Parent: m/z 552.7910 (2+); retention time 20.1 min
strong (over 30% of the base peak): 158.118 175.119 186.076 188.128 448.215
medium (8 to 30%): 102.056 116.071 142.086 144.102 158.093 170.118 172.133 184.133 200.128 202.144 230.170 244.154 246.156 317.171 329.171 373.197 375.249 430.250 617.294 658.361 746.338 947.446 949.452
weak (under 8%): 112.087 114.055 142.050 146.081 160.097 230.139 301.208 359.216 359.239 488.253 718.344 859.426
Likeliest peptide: [TMT6plex]-EEEEIAR
Reliability: 80%
Alternatives: [TMT6plex]-EEEELAR, 15%
Leucine and isoleucine cannot be told apart here.
Precursor neutral mass: 1103.567 Da
Assigned peaks (best match):
102.06	imm. E
112.09	imm. R-NH3
158.09	y1-NH3
175.12	y1
230.17	tag ion
246.16	y2
359.22	b1
359.24	y3
488.25	b2
617.29	b3
718.34	a4
746.34	b4
859.43	b5

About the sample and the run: The sample analysed here came from Mus musculus. Proteome profiling of tibialis anterior muscle from wild-type C57BL/6 mice and two dystrophin-deficient Duchenne muscular dystrophy models (mdx and mdx52) at three ages, with three mice per group. Each age was analysed as one TMT10 set containing all three genotypes, then fractionated by peptide isoelectric focusing. Sample conditions: strain: C57BL/6 background; material: tibialis anterior muscle; health: mixed: healthy and Duchenne muscular dystrophy models; time: 80 weeks of age; multiplexed genotypes: wild type, mdx, mdx52 (3 mice each); fraction: IEF fraction 20. The digesting enzyme was trypsin. Which instrument and fragmentation? Q Exactive and HCD.